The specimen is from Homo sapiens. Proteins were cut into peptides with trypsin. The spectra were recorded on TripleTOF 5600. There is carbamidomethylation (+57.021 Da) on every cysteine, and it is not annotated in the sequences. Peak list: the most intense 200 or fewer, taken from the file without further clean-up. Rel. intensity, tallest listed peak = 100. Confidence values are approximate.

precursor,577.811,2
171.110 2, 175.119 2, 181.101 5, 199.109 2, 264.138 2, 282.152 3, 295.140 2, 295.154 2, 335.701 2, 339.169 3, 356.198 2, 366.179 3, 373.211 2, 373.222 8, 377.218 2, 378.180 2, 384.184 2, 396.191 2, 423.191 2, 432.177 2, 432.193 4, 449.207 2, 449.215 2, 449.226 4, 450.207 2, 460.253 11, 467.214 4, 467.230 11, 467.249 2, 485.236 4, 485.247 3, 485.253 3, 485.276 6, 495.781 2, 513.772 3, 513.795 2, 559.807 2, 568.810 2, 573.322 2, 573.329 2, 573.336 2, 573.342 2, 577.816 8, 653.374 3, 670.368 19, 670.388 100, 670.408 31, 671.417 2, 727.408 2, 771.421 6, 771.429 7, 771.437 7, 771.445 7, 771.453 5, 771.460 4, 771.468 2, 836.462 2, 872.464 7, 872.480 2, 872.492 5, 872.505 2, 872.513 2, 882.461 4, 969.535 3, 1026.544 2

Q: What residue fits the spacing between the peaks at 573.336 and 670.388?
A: The distance between the peaks is 97.052, which fits the residue mass of proline (P), 97.053.

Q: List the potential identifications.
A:
  AGGPTTPLSPTR	0.99

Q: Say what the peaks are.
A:
  175.119 y(1)
  199.109 internal-PT
  335.701 y(6)++
  356.198 y(3)-NH3
  366.179 b(5)-H2O
  373.222 y(3)
  377.218 y(7)-H2O++
  384.184 b(5)
  460.253 y(4)
  467.230 b(6)-H2O
  485.236 b(6)
  485.276 y(9)++
  513.772 y(10)++
  568.810 precursor-H2O++
  573.336 y(5)
  577.816 precursor++
  653.374 y(6)-NH3
  670.388 y(6)
  771.437 y(7)
  872.480 y(8)
  969.535 y(9)
  1026.544 y(10)

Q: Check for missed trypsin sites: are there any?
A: None present.